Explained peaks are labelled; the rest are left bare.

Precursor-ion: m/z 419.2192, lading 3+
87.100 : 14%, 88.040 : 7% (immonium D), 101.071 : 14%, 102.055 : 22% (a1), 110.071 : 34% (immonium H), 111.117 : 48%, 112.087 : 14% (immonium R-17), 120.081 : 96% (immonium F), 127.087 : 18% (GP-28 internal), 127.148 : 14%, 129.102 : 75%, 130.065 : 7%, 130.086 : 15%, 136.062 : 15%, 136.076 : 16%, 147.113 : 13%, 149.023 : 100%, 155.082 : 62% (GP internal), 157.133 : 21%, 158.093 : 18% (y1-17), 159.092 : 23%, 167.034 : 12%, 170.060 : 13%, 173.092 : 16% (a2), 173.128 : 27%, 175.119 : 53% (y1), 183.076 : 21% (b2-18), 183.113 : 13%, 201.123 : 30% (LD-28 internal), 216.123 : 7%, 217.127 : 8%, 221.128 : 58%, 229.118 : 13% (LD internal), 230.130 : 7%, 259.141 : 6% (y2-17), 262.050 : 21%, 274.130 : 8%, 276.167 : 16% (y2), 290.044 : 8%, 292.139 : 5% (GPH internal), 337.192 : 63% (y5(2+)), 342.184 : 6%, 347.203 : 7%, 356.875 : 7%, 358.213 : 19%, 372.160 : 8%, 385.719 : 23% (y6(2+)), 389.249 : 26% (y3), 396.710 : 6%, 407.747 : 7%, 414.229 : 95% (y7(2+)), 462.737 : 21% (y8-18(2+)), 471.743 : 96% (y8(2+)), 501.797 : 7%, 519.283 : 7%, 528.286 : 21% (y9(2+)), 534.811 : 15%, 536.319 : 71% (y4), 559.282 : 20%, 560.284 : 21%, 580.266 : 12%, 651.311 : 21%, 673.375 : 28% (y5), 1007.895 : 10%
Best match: EALDGPHFITR
Certainty: 0.99
Also possible: none in contention
PTMs: none
Error: +0.1 ppm
Intensity explained: 55%
Bond coverage: 9 of 10
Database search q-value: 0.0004
Protein: Exopolyphosphatase (ppx1, A0A0H3C928)
Location: 90-100
Protein's organism: Caulobacter vibrioides

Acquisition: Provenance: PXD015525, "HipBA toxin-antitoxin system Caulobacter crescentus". The sample under study is from Caulobacter vibrioides NA1000. Experimental condition: strain: NA1000; material: cells; genotype: wild type; time: exponential phase; medium: PYE; extract: SCX fraction, IMAC phosphopeptide enrichment. Enzyme used for proteolysis: trypsin. The measurements used Q Exactive as the mass spectrometer and HCD for fragmentation.